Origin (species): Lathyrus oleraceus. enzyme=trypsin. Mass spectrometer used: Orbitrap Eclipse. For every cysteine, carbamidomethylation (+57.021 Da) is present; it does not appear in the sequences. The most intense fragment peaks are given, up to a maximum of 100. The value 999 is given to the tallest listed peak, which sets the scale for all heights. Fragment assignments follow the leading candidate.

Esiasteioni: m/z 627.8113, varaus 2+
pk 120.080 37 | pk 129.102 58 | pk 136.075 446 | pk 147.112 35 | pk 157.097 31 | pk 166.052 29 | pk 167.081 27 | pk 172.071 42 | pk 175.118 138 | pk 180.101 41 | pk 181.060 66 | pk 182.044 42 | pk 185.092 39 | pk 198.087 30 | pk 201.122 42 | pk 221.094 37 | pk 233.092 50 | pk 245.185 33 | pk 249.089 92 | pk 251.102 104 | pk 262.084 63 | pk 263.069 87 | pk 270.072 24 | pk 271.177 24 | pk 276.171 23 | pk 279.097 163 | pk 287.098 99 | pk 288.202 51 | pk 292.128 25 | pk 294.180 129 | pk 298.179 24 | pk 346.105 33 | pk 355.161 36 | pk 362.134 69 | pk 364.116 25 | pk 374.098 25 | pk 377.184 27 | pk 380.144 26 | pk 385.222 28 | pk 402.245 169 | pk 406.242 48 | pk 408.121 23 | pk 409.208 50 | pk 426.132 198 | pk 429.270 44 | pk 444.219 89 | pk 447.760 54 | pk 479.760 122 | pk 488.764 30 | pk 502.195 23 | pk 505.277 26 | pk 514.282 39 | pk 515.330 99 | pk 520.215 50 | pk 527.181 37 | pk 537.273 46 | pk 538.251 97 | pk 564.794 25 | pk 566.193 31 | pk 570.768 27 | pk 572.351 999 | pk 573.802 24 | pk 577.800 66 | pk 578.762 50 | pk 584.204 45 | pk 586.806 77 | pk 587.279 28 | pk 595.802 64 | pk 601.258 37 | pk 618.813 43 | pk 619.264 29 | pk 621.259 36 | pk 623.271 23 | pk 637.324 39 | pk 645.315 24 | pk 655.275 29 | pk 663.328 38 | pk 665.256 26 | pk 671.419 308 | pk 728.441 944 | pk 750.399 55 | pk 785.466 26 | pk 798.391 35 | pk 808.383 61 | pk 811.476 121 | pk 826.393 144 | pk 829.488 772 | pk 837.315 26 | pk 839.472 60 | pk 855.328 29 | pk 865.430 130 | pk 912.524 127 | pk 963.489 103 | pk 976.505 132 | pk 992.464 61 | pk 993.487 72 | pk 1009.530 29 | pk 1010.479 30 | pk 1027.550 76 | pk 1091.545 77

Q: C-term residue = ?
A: R = arginine.

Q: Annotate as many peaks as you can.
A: 175.118 -> y(1); 288.202 -> y(2); 402.245 -> y(3); 515.330 -> y(4); 572.351 -> y(5); 671.419 -> y(6); 728.441 -> y(7); 829.488 -> y(8); 488.764 -> y(9)²⁺; 1091.545 -> y(10); 279.097 -> b(2); 426.132 -> b(3); 527.181 -> b(4); 584.204 -> b(5); 271.177 -> y(2)-NH3; 385.222 -> y(3)-NH3; 811.476 -> y(8)-H2O; 406.242 -> y(8)-H2O²⁺; 912.524 -> y(9)-CH4SO; 479.760 -> y(9)-H2O²⁺; 1027.550 -> y(10)-CH4SO; 537.273 -> y(10)-H2O²⁺; 362.134 -> b(3)-CH4SO; 408.121 -> b(3)-H2O; 566.193 -> b(5)-H2O; 665.256 -> b(6)-H2O; 251.102 -> a(2); 129.102 -> internal GV-CO; 157.097 -> internal GV; 221.094 -> internal M[Oxidation]T-CO; 249.089 -> internal M[Oxidation]T; 263.069 -> internal DM[Oxidation]; 346.105 -> internal DM[Oxidation]T-H2O; 364.116 -> internal DM[Oxidation]T; 136.075 -> immonium Y

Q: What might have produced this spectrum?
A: YDM[Oxidation]TGVGINLR
Estimated confidence: 0.99
Alternative assignments: none in contention

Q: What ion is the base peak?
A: Ion y(5) is the peak at m/z 572.351: the last 5 residues (GINLR), charge 1+.